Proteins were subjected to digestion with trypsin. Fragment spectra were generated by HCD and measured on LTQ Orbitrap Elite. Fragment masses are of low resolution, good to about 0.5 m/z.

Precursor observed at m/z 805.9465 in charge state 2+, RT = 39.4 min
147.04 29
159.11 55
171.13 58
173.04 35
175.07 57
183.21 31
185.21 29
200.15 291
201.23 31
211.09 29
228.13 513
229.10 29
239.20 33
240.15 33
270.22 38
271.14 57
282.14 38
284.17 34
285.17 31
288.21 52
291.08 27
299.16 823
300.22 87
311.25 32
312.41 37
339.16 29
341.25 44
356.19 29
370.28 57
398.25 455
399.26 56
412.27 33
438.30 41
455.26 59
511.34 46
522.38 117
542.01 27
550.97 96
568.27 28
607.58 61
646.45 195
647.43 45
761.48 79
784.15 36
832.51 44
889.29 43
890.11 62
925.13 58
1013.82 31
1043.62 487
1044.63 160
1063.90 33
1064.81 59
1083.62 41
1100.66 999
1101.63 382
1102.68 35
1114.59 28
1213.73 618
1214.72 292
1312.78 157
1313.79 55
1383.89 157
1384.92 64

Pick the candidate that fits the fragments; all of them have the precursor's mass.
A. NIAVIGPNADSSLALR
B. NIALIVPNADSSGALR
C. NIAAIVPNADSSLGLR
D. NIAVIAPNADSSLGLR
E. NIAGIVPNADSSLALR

Answer: A (NIAVIGPNADSSLALR). Matched ions (b and y): 18 for A, 8 for B, 7 for C, 12 for D and 13 for E.

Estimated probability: 0.99
Assigned peaks:
175.07: y1
288.21: y2
646.45: y6
1043.62: y10
522.38: y10++
1100.66: y11
550.97: y11++
1213.73: y12
607.58: y12++
1312.78: y13
1383.89: y14
228.13: b2
299.16: b3
398.25: b4
511.34: b5
568.27: b6
270.22: y2-H2O
341.25: y3-H2O
455.26: y4-NH3
1083.62: y11-NH3
211.09: b2-NH3
282.14: b3-NH3
200.15: a2
370.28: a4
399.26: b4 13C
1044.63: y10 13C
1101.63: y11 13C
1214.72: y12 13C
1313.79: y13 13C
1384.92: y14 13C